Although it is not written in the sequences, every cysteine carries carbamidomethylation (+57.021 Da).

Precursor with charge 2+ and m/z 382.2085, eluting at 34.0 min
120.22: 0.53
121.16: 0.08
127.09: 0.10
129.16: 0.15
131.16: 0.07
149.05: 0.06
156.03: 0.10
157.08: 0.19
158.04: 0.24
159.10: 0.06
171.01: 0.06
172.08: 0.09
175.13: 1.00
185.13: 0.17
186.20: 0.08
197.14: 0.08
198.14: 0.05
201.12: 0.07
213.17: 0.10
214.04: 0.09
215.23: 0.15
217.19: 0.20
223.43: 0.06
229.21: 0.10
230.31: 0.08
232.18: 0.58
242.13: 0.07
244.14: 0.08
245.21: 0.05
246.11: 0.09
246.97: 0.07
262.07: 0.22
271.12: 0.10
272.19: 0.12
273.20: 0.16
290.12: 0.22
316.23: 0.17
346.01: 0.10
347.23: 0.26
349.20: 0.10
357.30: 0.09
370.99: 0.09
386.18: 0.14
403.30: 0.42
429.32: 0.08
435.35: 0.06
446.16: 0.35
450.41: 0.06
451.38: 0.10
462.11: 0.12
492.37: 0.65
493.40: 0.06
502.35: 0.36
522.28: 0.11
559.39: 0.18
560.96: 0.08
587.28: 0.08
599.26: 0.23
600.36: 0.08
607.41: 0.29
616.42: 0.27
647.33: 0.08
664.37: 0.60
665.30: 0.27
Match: VGDGFIR (confidence 0.70)
Identified fragments: 175.13 -> y1 | 435.35 -> y3 | 492.37 -> y4 | 607.41 -> y5 | 664.37 -> y6 | 157.08 -> b2 | 272.19 -> b3 | 647.33 -> y6-NH3 | 129.16 -> a2 | 244.14 -> a3 | 120.22 -> F immonium | 493.40 -> y4 iso1 | 665.30 -> y6 iso1

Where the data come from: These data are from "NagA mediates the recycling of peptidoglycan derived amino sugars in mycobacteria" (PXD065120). Source species: Mycolicibacterium smegmatis. Sample conditions: material: whole cells; medium: Middlebrook 7H9; time: mid-exponential phase (OD600 0.8); genotype: wild type. Protein cleavage by trypsin. Spectra from Orbitrap Fusion. The fragment scans are low resolution (about ±0.5 m/z).